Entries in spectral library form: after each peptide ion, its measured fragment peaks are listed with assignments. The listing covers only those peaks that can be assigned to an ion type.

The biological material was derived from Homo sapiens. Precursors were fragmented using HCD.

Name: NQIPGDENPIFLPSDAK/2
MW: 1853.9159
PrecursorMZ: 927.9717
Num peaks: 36
120.081 6 imm. F
129.103 12 y1-H2O
130.087 3 y1-NH3
147.114 6 y1
155.082 2 int. PG
183.151 3 int. IP-CO
200.141 2 y2-H2O
211.146 5 int. IP
215.114 2 a2
218.152 20 y2
225.100 10 b2-H2O
226.084 68 b2-NH3
243.110 100 b2
270.110 15 int. PGD
300.122 13 int. PSD
315.172 2 y3-H2O
333.180 3 y3
338.185 10 b3-H2O
339.168 19 b3-NH3
356.195 58 b3
358.213 3 int. PIF
371.159 14 int. PSDA
399.154 13 int. PGDE
420.210 2 y4
499.255 8 y5-H2O
513.198 19 int. PGDEN
517.265 60 y5
610.250 3 int. PGDENP
612.337 2 y6-H2O
630.350 19 y6
750.370 2 y14(2+)
777.417 11 y7
890.507 2 y8
987.557 18 y9
1101.592 5 y10
1499.747 15 y14
Probability correct: 99%

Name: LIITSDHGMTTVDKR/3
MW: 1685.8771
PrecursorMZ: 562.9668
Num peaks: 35
110.072 10 imm. H
175.119 21 y1
187.144 4 int. IT-CO
195.088 2 int. HG
199.180 83 a2
215.139 5 int. IT
225.099 2 int. DH-CO
227.175 30 b2
253.093 4 int. DH
286.187 2 y2-NH3
303.214 100 y2
340.125 2 int. SDH
397.147 2 int. SDHG
418.241 5 y3
441.172 4 int. TSDH
513.759 1 y9-H2O(2+)
514.264 2 y9-H2O(2+) M+1
517.309 2 y4
522.766 27 y9(2+)
526.262 5 b10-H2O(2+)
580.282 5 y10(2+)
614.788 4 y11-H2O(2+)
618.355 6 y5
623.795 14 y11(2+)
665.316 6 y12-H2O(2+)
674.319 43 y12(2+)
719.403 12 y6
721.858 15 y13-H2O(2+)
730.862 70 y13(2+)
787.407 9 y14(2+)
850.444 8 y7
889.463 2 y8-H2O
907.465 34 y8
1044.521 8 y9
1246.580 3 y11
Probability correct: 99%

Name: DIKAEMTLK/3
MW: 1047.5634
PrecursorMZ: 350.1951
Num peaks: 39
129.102 76 y1-H2O
130.086 41 y1-NH3
147.113 53 y1
172.122 1 y3-H2O(2+)
173.092 6 int. AE-CO
181.125 4 y3(2+)
187.144 22 int. TL-CO
200.139 7 int. KA
201.087 6 int. AE
201.123 100 a2
205.101 1 int. MT-CO
215.085 4 int. MT-H2O
215.140 5 int. TL
229.118 6 b2
233.096 4 int. MT
242.186 5 y2-H2O
260.197 23 y2
261.091 1 int. EM
311.172 2 int. KAE-H2O
329.181 9 int. KAE
337.681 1 y6-H2O(2+)
339.204 6 b3-H2O
343.234 3 y3-H2O
344.127 2 int. EMT-H2O
357.213 1 b3
361.244 34 y3
362.137 1 int. EMT
401.728 2 y7-H2O(2+)
402.220 12 y7-NH3(2+)
410.241 9 b4-H2O
410.732 10 y7(2+)
428.250 8 b4
474.274 9 y4-H2O
492.286 17 y4
557.291 13 b5
603.318 7 y5-H2O
621.327 7 y5
674.354 7 y6-H2O
692.365 27 y6
Probability correct: 99%